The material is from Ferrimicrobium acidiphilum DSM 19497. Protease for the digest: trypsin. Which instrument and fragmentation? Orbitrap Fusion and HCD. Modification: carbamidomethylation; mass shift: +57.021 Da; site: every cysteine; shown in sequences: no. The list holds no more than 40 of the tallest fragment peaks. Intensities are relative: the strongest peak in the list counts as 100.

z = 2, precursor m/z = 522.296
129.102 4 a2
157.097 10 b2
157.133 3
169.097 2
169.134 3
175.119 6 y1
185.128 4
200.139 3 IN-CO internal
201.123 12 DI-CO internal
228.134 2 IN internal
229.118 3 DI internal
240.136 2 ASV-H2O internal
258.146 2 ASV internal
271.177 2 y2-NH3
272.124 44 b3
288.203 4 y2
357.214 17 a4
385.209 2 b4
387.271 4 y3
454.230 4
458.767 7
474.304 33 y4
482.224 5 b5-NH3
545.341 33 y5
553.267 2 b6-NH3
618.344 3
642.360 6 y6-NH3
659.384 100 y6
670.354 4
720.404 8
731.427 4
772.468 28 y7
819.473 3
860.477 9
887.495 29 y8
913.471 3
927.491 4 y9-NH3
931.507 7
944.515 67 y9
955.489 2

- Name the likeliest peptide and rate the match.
  VGDINASVLR
Est. probability: 99%
Next best: none

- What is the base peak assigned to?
  Assignment for m/z 659.384: y6, i.e. the last 6 residues (NASVLR), charge 1+.